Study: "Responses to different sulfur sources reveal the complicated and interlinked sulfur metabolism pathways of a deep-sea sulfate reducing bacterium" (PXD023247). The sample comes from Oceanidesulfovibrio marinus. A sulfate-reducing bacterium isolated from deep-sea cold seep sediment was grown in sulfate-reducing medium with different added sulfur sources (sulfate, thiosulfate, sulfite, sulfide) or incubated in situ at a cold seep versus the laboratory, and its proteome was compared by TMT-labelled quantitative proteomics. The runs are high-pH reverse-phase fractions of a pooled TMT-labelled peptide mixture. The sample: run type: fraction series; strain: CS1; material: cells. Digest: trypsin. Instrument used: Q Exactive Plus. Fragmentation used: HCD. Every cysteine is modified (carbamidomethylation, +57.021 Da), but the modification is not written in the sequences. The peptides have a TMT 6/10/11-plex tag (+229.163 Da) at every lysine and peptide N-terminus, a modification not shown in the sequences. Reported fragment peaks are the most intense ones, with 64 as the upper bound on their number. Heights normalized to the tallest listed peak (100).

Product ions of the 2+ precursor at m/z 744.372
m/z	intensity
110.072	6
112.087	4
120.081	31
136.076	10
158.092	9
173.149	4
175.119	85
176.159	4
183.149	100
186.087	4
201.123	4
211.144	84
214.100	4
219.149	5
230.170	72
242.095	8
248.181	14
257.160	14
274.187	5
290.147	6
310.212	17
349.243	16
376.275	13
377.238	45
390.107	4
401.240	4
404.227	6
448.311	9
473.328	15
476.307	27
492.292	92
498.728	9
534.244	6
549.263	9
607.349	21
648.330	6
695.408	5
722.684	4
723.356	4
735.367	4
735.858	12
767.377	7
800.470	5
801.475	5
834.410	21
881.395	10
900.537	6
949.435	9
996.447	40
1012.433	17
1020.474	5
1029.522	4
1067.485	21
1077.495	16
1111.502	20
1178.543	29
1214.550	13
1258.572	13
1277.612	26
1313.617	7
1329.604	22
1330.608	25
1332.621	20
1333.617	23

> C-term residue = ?
R (arginine).

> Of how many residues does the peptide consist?
Residue count: 10.

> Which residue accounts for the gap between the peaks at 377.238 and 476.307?
The two peaks differ by 99.069; this matches valine (V), residue mass 99.068.

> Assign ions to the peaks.
- 175.119: y1
- 274.187: y2
- 492.292: y4
- 881.395: y7
- 1012.433: y8
- 1111.502: y9
- 377.238: b1
- 476.307: b2
- 607.349: b3
- 767.377: b4
- 996.447: b6
- 1067.485: b7
- 1214.550: b8
- 1313.617: b9
- 158.092: y1-NH3
- 257.160: y2-NH3
- 404.227: y3-NH3
- 349.243: a1
- 448.311: a2
- 735.367: precursor-H2O^2
- 735.858: precursor-NH3^2
- 390.107: int CND
- 112.087: Imm-R-NH3
- 120.081: Imm-F
- 230.170: cleaved tag

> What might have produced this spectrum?
* FVMCNDAFVR: confident, 99%

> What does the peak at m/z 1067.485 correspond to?
The peak at m/z 1067.485 is the ion b7, which here means the first 7 residues (FVMCNDA), charge 1+.